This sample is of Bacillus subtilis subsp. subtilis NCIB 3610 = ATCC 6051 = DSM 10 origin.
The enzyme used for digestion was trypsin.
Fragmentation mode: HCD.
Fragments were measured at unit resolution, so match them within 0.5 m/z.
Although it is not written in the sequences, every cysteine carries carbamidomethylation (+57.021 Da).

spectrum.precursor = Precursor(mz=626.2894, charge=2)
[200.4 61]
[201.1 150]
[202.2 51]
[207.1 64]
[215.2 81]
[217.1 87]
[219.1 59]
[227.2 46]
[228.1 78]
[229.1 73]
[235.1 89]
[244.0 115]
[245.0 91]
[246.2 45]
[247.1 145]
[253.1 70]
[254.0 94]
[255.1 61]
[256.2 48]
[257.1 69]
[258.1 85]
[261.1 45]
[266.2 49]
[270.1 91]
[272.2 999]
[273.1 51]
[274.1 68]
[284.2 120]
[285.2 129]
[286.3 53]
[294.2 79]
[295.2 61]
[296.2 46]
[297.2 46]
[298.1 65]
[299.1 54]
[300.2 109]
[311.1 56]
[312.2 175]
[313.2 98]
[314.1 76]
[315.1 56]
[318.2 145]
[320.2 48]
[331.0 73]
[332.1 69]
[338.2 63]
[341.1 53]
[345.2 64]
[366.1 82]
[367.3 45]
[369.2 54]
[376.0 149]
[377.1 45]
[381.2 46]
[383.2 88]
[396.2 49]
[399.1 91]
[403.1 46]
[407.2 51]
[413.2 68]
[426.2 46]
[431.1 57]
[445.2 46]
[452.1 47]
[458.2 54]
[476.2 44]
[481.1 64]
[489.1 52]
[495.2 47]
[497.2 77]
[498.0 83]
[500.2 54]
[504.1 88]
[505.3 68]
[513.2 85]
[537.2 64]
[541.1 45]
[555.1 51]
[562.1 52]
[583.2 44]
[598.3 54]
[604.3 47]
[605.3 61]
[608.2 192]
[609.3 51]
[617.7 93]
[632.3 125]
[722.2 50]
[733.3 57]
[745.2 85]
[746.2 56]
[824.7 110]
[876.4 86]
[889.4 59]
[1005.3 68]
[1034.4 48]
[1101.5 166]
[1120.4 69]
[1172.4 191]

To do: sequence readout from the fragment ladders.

Precursor: m/z 626.2894; charge: 2+; neutral mass: 1250.564 Da.

y ladder as read from the C-terminus, with water plus a proton (19.018) as the base:
y ion 403.1: +384.1 = unidentified residues
y ion 504.1: +101.0 = T
y ion 632.3: +128.2 = K/Q
y ion 745.2: +112.9 = L/I
y ion 876.4: +131.2 = M
y ion 1120.4: +244.0 = a gap (could be D + E, or F + P, or L/I + M, or M(+15.99) + P, in either order)
How far from the last y ion to MH+? 131.2 = M

Series: b; read from: N-terminus; start: a proton (1.007):
b2 247.1: +246.1 = a gap (could be D + M, or F + V, or M(+15.99) + V, in either order)
b3 376.0: +128.9 = E

From b 247.1, y 1120.4 and the neutral mass: 114.9 = D

These singly charged ions give only part of the sequence: MDEML(K/Q)T[384.1 Da]. L is written for L/I.

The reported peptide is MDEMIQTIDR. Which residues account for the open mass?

IDR accounts for the 384.1 gap (calc. 384.212).
Its calculated mass is 1250.564 Da, and the precursor gives 1250.564.

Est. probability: 99%
Explained peaks: a2 219.1, b2 247.1, y2-H2O 272.2, b3 376.0, b3 M+1 377.1, y3 403.1, b4-H2O 489.1, y4 504.1, y5 632.3, y6 745.2, y7 876.4, y9 1120.4